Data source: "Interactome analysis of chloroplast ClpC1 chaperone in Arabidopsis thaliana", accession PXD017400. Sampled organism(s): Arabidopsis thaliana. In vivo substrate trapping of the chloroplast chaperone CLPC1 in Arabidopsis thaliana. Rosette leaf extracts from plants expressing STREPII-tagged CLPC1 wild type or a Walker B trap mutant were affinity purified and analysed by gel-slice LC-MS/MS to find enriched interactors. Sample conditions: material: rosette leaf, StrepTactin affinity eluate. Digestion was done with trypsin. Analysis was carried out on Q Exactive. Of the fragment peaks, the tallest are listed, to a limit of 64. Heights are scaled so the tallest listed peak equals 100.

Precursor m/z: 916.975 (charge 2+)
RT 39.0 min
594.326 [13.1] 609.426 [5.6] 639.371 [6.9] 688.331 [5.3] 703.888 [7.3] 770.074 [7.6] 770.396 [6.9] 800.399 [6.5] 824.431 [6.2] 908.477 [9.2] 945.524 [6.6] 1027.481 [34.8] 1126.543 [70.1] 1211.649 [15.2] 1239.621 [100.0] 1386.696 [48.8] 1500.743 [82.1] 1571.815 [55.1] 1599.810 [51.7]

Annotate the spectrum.
* 1239.621 = b(11)
* 1500.743 = b(13)
* 1126.543 = b(10)
* 1571.815 = a(14)
* 1599.810 = b(14)
* 1386.696 = b(12)
* 1027.481 = b(9)
* 594.326 = y(5)
* 908.477 = parent-NH3++
* 703.888 = y(12)++
* 639.371 = y(11)++
* 800.399 = b(14)++

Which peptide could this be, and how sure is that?
(pyro)-QLSDELRSDVIFNVSK
P(correct): 0.99

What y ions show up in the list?
y5, y11 and y12.

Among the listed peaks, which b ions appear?
b9, b10, b11, b12, b13 and b14.

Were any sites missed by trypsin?
1, C-terminal to R7.

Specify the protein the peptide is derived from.
1-deoxy-D-xylulose-5-phosphate synthase, chloroplastic (DXS, Q38854), residues 96 to 111.